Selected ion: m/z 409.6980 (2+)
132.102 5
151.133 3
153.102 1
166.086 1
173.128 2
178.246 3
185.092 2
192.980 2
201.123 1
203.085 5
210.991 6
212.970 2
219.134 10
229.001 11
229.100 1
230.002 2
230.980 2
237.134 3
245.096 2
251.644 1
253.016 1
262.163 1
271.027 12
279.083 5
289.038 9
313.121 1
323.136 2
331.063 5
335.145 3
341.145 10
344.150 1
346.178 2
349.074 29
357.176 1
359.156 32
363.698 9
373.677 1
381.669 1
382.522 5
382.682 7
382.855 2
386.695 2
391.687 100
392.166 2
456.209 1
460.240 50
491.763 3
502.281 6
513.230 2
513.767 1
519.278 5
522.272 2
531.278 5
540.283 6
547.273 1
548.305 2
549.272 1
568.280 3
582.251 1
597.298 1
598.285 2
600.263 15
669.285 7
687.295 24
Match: SPSSPGSSL
Confidence in the match: very likely
Formula: C33H55N9O15; Error: -0.4 ppm; Backbone bonds with an ion: 7 of 8; Protein: Poly [ADP-ribose] polymerase tankyrase-1 (TNKS, O95271); Location: 142-150; Species: Homo sapiens
Ion assignments:
ion	m/z
y1	132.102
y2	219.134
y5	460.240
y6	547.273
b2	185.092
b4	359.156
b5	456.209
b6	513.230
b7	600.263
b8	687.295
y2-H2O	201.123
b4-H2O	341.145
b7-H2O	582.251
b8-H2O	669.285

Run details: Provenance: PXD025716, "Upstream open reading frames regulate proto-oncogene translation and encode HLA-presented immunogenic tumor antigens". Source species: Homo sapiens. The sample: material: CD34-enriched hematopoietic progenitor cells from mobilized blood; clinical group: benign (no hematological malignancy); extract: HLA class I peptides (W6/32 immunoaffinity); method: nano-LC-MS/MS, Orbitrap Fusion Lumos, CID, positive. The peptides were not produced by a protease digestion step. Fragmentation = CID.